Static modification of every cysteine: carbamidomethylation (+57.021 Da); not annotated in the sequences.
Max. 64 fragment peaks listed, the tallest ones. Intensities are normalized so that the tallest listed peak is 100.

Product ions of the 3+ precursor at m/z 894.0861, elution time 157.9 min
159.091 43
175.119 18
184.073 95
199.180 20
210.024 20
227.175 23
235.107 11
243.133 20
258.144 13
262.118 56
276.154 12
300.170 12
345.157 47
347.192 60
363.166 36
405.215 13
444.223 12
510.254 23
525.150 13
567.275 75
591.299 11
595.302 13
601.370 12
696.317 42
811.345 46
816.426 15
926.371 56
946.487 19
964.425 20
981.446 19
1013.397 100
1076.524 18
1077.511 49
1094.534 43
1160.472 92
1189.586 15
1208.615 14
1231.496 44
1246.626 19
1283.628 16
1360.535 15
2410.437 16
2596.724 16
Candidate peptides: {"FNTVFGEWILIEAFSDDEGYAEK": "99%"}
Elemental formula: C125H174N26O40; Calculated mass: 2679.2381 Da; Error: -0.6 ppm; Precursor neutral mass: 2679.236 Da; Order not shown by the fragments: F1-N2, V4-W8, L10-E12, E22-K23
Fragment ions: {"159.091": "imm. W", "199.180": "int IL-28", "227.175": "int IL", "235.107": "int FS", "243.133": "int IE", "258.144": "y2-18", "262.118": "b2", "276.154": "y2", "300.170": "int WI", "345.157": "b3-18", "347.192": "y3", "363.166": "b3", "405.215": "int TVFG", "444.223": "b4-18", "510.254": "y4", "567.275": "y5", "696.317": "y6", "811.345": "y7", "926.371": "y8", "964.425": "b8-17", "981.446": "b8", "1013.397": "y9", "1076.524": "b9-18", "1094.534": "b9", "1160.472": "y10", "1231.496": "y11"}

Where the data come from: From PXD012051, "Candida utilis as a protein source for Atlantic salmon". The sample was sourced from Salmo salar. Experimental condition: material: blood plasma. The digesting enzyme was trypsin. Instrument of acquisition: Q Exactive.